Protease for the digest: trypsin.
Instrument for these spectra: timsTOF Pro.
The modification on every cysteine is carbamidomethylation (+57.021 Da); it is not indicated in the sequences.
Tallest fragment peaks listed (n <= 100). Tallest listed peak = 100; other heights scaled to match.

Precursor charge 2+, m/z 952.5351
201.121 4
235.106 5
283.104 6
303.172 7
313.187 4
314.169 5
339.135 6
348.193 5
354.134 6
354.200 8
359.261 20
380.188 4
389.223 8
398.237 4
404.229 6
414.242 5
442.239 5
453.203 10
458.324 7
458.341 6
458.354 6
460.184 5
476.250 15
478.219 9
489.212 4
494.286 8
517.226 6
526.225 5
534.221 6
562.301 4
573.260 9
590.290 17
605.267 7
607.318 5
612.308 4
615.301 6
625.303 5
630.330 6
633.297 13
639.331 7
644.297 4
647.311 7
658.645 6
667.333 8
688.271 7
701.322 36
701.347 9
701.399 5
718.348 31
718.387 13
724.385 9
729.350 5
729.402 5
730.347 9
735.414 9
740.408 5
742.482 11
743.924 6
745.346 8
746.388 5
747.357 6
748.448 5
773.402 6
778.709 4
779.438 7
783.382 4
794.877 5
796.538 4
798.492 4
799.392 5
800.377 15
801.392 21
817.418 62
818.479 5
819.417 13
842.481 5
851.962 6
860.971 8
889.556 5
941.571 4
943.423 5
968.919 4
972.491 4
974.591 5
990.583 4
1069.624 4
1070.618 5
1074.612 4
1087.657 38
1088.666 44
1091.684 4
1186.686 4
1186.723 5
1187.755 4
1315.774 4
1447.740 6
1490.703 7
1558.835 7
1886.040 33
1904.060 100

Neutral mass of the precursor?
1903.056 Da, calculated as (m/z − 1.00728) × 2.

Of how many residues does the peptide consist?
The peptide is 18 residues long.

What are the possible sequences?
IAYAGNQVPTFGNLVLVK - 99%

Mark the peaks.
prec at 1904.06, b8 at 817.42, y10 M+1 at 1088.67, y10 at 1087.66, b7-NH3 at 701.32, b7 at 718.35, y3 at 359.26, b6 at 590.29, b5 at 476.25, y7 at 742.48, b6-NH3 at 573.26, y16-NH3++ at 851.96, y4 at 458.34, b3 at 348.19, y8 at 889.56, y10-NH3 at 1070.62, y11 at 1186.72, a6 at 562.30, y10-H2O at 1069.62, y9 at 990.58

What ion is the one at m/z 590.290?
At m/z 590.290 the ion is b6, which denotes the first 6 residues (IAYAGN), charge 1+.

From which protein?
Cell division protein DipM (dipM, A0A0H3C9Q9), residues 524 to 541.

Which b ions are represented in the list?
b3, b5, b6, b7 and b8.